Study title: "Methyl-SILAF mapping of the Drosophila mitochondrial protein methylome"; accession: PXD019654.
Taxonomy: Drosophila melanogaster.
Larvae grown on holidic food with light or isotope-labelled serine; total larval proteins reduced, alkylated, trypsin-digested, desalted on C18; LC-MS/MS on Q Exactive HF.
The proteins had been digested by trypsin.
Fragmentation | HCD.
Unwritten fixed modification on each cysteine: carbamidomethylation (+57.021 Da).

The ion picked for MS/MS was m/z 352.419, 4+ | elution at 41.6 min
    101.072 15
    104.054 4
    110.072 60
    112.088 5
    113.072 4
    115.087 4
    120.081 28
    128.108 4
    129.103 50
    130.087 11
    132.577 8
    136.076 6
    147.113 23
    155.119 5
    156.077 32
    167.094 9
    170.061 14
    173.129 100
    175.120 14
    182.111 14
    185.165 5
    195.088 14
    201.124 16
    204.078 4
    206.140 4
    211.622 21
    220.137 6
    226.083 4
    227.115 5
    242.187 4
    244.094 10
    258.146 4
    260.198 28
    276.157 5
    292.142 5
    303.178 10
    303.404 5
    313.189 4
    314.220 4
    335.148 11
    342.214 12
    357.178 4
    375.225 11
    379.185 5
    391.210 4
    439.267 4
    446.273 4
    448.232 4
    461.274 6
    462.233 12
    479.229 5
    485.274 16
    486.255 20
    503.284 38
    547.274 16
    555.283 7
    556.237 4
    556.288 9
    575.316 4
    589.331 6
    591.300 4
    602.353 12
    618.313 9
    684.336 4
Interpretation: HGPVGSGMKEEAAH
Certainty: 99%
Next best: none
Matched intensity: 18% | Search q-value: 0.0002 | Protein: NADH dehydrogenase [ubiquinone] 1 beta subcomplex subunit 10 (ND-PDSW, Q9VQR2) | Taxon: Drosophila melanogaster | Measured neutral mass: 1405.647 Da
Fragment ions: imm. M at 104.054; imm. H at 110.072; y1 at 156.077; a2 at 167.094; b2 at 195.088; y2 at 227.115; b3 at 292.142; b4 at 391.210; b5 at 448.232; y5 at 556.237; y6 at 684.336